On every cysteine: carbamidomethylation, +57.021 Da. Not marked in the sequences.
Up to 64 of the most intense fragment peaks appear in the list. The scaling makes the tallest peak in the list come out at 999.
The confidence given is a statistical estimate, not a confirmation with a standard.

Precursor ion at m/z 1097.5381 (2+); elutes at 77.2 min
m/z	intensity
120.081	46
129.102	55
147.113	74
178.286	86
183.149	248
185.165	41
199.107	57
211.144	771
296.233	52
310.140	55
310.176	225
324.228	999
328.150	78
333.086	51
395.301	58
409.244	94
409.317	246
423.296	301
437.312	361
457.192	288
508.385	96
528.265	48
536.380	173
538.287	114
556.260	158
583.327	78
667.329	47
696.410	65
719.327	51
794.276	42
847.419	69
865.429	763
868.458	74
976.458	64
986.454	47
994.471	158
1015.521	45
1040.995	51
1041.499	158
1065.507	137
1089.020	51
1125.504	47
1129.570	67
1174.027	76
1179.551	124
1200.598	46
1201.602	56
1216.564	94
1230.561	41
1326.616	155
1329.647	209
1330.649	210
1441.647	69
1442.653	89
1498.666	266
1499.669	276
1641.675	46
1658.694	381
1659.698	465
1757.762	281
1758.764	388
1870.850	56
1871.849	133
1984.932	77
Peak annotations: 147.113: y1, 310.176: y2, 409.244: y3, 538.287: y4, 667.329: y5, 865.429: y7, 994.471: y8, 1065.507: y9, 1179.551: y10, 1326.616: y11, 1441.647: y12, 1498.666: y13, 1658.694: y14, 1757.762: y15, 1870.850: y16, 1040.995: y18++, 211.144: b2, 324.228: b3, 437.312: b4, 536.380: b5, 696.410: b6, 868.458: b8, 1015.521: b9, 1129.570: b10, 1200.598: b11, 1329.647: b12, 129.102: y1-H2O, 847.419: y7-H2O, 976.458: y8-H2O, 1641.675: y14-NH3, 183.149: a2, 296.233: a3, 409.317: a4, 508.385: a5, 1089.020: prec-NH3++, 199.107: int(PT), 310.140: int(EPT-H2O), 328.150: int(EPT), 333.086: int(CGD), 423.296: int(PLIV), 457.192: int(EPTE), 556.260: int(PTEEV), 583.327: int(PLIVC), 719.327: int(PTEEVY), 120.081: F immonium, 1201.602: b11 isotope, 1330.649: b12 isotope, 1442.653: y12 isotope, 1499.669: y13 isotope, 1659.698: y14 isotope, 1758.764: y15 isotope
Top hit: IPLIVCGDFNAEPTEEVYK
Est. probability: 99%
Alternatives: none close
Formula: C99H152N22O32S
Matched intensity: 91%
Bond coverage: 17 of 18
Source protein: Nocturnin (NOCT, Q9UK39)
Location: 317-335
Protein's organism: Homo sapiens
Residues the ladder does not order: P13-T14

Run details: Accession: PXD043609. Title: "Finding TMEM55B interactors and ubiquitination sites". The sample was obtained from Homo sapiens. Recorded for this sample: strain: U2OS; material: cells; genotype: overexpression of TMEM55B-GFP; extract: GFP immunoprecipitation, gel bands. Enzymatic digestion was performed using trypsin. The fragmentation method was HCD, and the measurements were made on Orbitrap Fusion Lumos.